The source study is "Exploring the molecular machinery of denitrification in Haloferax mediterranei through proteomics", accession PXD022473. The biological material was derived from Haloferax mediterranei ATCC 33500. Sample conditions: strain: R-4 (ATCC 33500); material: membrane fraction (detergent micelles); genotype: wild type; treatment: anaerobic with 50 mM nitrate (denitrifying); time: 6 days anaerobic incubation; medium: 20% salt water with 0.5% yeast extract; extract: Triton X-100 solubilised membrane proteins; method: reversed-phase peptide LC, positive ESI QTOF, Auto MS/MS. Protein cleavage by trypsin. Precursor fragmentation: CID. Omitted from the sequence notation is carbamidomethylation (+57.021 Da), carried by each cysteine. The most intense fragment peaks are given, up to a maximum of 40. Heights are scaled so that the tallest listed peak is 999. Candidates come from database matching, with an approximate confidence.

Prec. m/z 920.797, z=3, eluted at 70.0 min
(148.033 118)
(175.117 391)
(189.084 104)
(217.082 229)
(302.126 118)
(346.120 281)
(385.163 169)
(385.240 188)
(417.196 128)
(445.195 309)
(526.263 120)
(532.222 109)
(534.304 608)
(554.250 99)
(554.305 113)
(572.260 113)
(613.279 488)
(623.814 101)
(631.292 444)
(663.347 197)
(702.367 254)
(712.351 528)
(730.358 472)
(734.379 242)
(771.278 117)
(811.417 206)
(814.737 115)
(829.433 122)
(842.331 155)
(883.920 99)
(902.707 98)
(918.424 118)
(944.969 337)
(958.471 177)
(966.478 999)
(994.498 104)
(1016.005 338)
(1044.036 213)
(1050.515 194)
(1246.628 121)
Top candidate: TDEVSVVVPTSK[Carbamyl]DNPVSQTAEPVYR (90%)
Mods: carbamylation on K12; Formula: C118H190N32O44; Monoisotopic mass: 2759.3614 Da; Bond coverage: 13 of 24; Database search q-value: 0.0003; Protein: NADH dehydrogenase, subunit CD (Ubiquinone) (nuoCD, I3R386); Location: 92-116; Taxon: Haloferax mediterranei
Fragment matches:
mz,ion
966.478,y17^2
534.304,y4
712.351,b7-18
613.279,b6-18
730.358,b7
631.292,b6
175.117,y1
1016.005,y18^2
445.195,b4
346.120,b3
702.367,a7
734.379,y6
217.082,b2
811.417,b8-18
663.347,y5
1050.515,y9
385.240,VSVV internal
417.196,a4
829.433,b8
1246.628,y11
532.222,b5
189.084,a2
623.814,y11^2